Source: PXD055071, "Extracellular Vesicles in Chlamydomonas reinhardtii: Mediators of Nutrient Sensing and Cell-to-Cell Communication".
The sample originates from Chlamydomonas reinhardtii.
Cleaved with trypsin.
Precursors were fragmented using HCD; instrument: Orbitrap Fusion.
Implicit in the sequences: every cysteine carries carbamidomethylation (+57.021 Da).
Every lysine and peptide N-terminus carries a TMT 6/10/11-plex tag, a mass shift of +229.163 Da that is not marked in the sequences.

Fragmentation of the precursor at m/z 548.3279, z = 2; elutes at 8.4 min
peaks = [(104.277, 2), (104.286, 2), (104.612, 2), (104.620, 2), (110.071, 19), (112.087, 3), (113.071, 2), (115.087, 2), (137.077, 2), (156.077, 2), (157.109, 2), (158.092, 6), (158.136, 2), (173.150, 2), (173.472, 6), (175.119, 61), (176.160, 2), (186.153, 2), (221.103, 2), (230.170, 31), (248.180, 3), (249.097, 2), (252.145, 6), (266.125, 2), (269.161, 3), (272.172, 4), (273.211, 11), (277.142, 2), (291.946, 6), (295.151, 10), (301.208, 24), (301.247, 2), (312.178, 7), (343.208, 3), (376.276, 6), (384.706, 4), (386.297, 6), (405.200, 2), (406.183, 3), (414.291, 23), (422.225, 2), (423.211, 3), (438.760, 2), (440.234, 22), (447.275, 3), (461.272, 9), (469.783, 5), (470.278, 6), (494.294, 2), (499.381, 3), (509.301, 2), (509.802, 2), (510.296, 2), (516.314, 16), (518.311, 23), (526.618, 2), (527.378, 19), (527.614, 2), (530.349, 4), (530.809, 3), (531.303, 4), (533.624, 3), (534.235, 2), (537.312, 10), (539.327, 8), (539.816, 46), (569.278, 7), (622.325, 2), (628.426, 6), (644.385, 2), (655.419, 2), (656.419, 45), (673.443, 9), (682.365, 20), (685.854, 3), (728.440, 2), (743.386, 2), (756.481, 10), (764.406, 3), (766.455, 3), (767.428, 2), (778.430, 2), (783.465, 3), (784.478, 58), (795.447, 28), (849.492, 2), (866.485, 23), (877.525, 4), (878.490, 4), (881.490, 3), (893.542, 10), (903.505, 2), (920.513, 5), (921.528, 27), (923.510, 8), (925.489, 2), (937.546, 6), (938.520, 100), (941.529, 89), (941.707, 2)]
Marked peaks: 110.071 (imm(H)) | 112.087 (imm(R-NH3)) | 157.109 (y1-H2O) | 158.092 (y1-NH3) | 175.119 (y1) | 230.170 (whole tag) | 266.125 (int. QH) | 273.211 (a1) | 295.151 (y2-NH3) | 301.208 (b1) | 312.178 (y2) | 386.297 (a2) | 414.291 (b2) | 422.225 (y3-H2O) | 423.211 (y3-NH3) | 440.234 (y3) | 461.272 (b6++) | 499.381 (a3) | 527.378 (b3) | 539.327 (precursor-H2O++) | 539.816 (precursor-NH3++) | 569.278 (y4) | 628.426 (a4) | 656.419 (b4) | 682.365 (y5) | 756.481 (a5) | 784.478 (b5) | 795.447 (y6) | 893.542 (a6) | 921.528 (b6)
Suggested sequence: AIIEQHR
Est. probability: 0.98
PTMs: only the fixed ones
Chemical formula: C45[13C]4H83N14[15N]O13
Theoretical neutral mass: 1094.6399 Da
Precursor error: +1.2 ppm
Explained intensity: 54%
Cleavages seen: 6 of 6
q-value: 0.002